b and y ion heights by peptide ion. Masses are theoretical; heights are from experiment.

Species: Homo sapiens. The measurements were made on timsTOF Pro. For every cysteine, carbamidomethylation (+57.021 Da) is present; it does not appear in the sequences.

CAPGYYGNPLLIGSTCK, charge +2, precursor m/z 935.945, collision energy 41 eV
	m/z 495.223 (I 100) (y(4))
	m/z 665.329 (I 49) (y(6))
	m/z 988.550 (I 34) (y(9))
	m/z 1159.614 (I 50) (y(11))
	m/z 1322.677 (I 9) (y(12))

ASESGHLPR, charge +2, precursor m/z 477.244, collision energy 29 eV
	m/z 272.172 (I 85) (y(2))
	m/z 288.119 (I 8) (b(3))
	m/z 522.315 (I 73) (y(4))
	m/z 579.336 (I 84) (y(5))
	m/z 666.368 (I 100) (y(6))
	m/z 682.315 (I 49) (b(7))
	m/z 795.411 (I 82) (y(7))
	m/z 882.443 (I 43) (y(8))

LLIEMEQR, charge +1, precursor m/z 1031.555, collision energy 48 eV
	m/z 227.175 (I 77) (b(2))
	m/z 303.178 (I 100) (y(2))
	m/z 340.259 (I 45) (b(3))
	m/z 432.220 (I 83) (y(3))
	m/z 469.302 (I 43) (b(4))
	m/z 563.261 (I 59) (y(4))
	m/z 600.343 (I 60) (b(5))
	m/z 692.303 (I 29) (y(5))
	m/z 729.385 (I 29) (b(6))
	m/z 857.444 (I 38) (b(7))
	m/z 918.471 (I 30) (y(7))

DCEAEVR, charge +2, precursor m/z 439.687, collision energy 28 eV
	m/z 274.187 (I 54) (y(2))
	m/z 403.230 (I 28) (y(3))
	m/z 405.107 (I 11) (b(3))
	m/z 474.267 (I 46) (y(4))
	m/z 603.310 (I 100) (y(5))
	m/z 605.187 (I 14) (b(5))
	m/z 763.340 (I 22) (y(6))

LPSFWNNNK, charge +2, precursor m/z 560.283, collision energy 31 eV
	m/z 261.156 (I 36) (y(2))
	m/z 375.199 (I 36) (y(3))
	m/z 445.245 (I 42) (b(4))
	m/z 489.242 (I 46) (y(4))
	m/z 675.321 (I 39) (y(5))
	m/z 822.389 (I 100) (y(6))
	m/z 909.421 (I 50) (y(7))
	m/z 1006.474 (I 38) (y(8))

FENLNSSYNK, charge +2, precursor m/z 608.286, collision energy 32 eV
	m/z 277.118 (I 7) (b(2))
	m/z 391.161 (I 48) (b(3))
	m/z 504.245 (I 100) (b(4))
	m/z 511.251 (I 46) (y(4))
	m/z 598.283 (I 98) (y(5))
	m/z 618.288 (I 75) (b(5))
	m/z 712.326 (I 7) (y(6))
	m/z 825.410 (I 55) (y(7))
	m/z 939.453 (I 63) (y(8))
	m/z 955.416 (I 51) (b(8))
	m/z 1068.496 (I 82) (y(9))

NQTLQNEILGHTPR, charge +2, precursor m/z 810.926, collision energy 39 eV
	m/z 243.109 (I 27) (b(2))
	m/z 344.156 (I 76) (b(3))
	m/z 510.278 (I 16) (y(4))
	m/z 567.300 (I 83) (y(5))
	m/z 680.384 (I 24) (y(6))
	m/z 699.342 (I 44) (b(6))
	m/z 793.468 (I 100) (y(7))
	m/z 828.385 (I 12) (b(7))
	m/z 922.510 (I 23) (y(8))
	m/z 941.469 (I 21) (b(8))
	m/z 1036.553 (I 46) (y(9))
	m/z 1164.612 (I 6) (y(10))
	m/z 1248.633 (I 74) (b(11))
	m/z 1277.696 (I 5) (y(11))
	m/z 1378.744 (I 28) (y(12))

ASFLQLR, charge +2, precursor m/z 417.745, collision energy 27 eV
	m/z 288.203 (I 56) (y(2))
	m/z 416.262 (I 79) (y(3))
	m/z 529.346 (I 48) (y(4))
	m/z 676.414 (I 81) (y(5))
	m/z 763.446 (I 100) (y(6))

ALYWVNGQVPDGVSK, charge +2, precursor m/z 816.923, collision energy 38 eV
	m/z 234.145 (I 10) (y(2))
	m/z 348.192 (I 37) (b(3))
	m/z 534.271 (I 26) (b(4))
	m/z 602.314 (I 69) (y(6))
	m/z 701.383 (I 100) (y(7))
	m/z 804.404 (I 21) (b(7))
	m/z 829.441 (I 46) (y(8))
	m/z 886.463 (I 44) (y(9))
	m/z 1000.506 (I 34) (y(10))
	m/z 1031.531 (I 56) (b(9))
	m/z 1099.574 (I 17) (y(11))
	m/z 1285.654 (I 34) (y(12))

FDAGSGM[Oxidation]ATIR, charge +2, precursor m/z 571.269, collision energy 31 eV
	m/z 288.203 (I 74) (y(2))
	m/z 460.288 (I 56) (y(4))
	m/z 607.323 (I 40) (y(5))
	m/z 664.345 (I 100) (y(6))
	m/z 751.377 (I 66) (y(7))
	m/z 808.398 (I 85) (y(8))
	m/z 879.435 (I 82) (y(9))
	m/z 967.419 (I 45) (b(10))
	m/z 994.462 (I 93) (y(10))

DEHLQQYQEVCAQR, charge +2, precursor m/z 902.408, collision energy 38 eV
	m/z 374.215 (I 44) (y(3))
	m/z 382.136 (I 54) (b(3))
	m/z 495.220 (I 72) (b(4))
	m/z 623.278 (I 76) (b(5))
	m/z 633.314 (I 62) (y(5))
	m/z 751.337 (I 45) (b(6))
	m/z 762.356 (I 59) (y(6))
	m/z 890.415 (I 35) (y(7))
	m/z 914.400 (I 45) (b(7))
	m/z 1042.459 (I 49) (b(8))
	m/z 1053.478 (I 100) (y(8))
	m/z 1181.537 (I 84) (y(9))
	m/z 1309.595 (I 72) (y(10))
	m/z 1422.679 (I 7) (y(11))

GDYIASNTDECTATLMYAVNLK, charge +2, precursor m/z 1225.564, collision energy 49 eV
	m/z 336.119 (I 79) (b(3))
	m/z 374.240 (I 100) (y(3))
	m/z 449.203 (I 65) (b(4))
	m/z 473.308 (I 82) (y(4))
	m/z 520.240 (I 61) (b(5))
	m/z 544.345 (I 60) (y(5))
	m/z 607.272 (I 55) (b(6))
	m/z 707.409 (I 38) (y(6))
	m/z 822.363 (I 96) (b(8))
	m/z 838.449 (I 89) (y(7))
	m/z 937.390 (I 45) (b(9))
	m/z 951.533 (I 78) (y(8))
	m/z 1052.581 (I 81) (y(9))
	m/z 1066.432 (I 41) (b(10))
	m/z 1123.618 (I 47) (y(10))
	m/z 1224.666 (I 58) (y(11))
	m/z 1226.463 (I 10) (b(11))
	m/z 1327.511 (I 27) (b(12))
	m/z 1384.696 (I 78) (y(12))
	m/z 1628.766 (I 36) (y(14))

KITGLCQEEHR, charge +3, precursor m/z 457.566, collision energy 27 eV
	m/z 312.178 (I 25) (y(2))
	m/z 400.255 (I 42) (b(4))
	m/z 429.680 (I 48) (y(6)++)
	m/z 441.220 (I 40) (y(3))
	m/z 513.340 (I 24) (b(5))
	m/z 565.256 (I 81) (y(9)++)
	m/z 570.263 (I 100) (y(4))
	m/z 621.798 (I 40) (y(10)++)
	m/z 673.370 (I 34) (b(6))
	m/z 698.322 (I 46) (y(5))
	m/z 801.429 (I 55) (b(7))
	m/z 858.352 (I 51) (y(6))
	m/z 971.436 (I 23) (y(7))
	m/z 1028.458 (I 30) (y(8))
	m/z 1129.505 (I 20) (y(9))

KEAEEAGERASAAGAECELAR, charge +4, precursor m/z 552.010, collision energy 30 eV
	m/z 389.182 (I 77) (y(6)++)
	m/z 579.773 (I 77) (b(11)++)
	m/z 603.283 (I 88) (y(12)++)
	m/z 650.810 (I 100) (b(13)++)
	m/z 715.326 (I 10) (b(7))
	m/z 844.368 (I 66) (b(8))
	m/z 848.393 (I 83) (y(7))
	m/z 976.452 (I 56) (y(9))
	m/z 1158.539 (I 63) (b(11))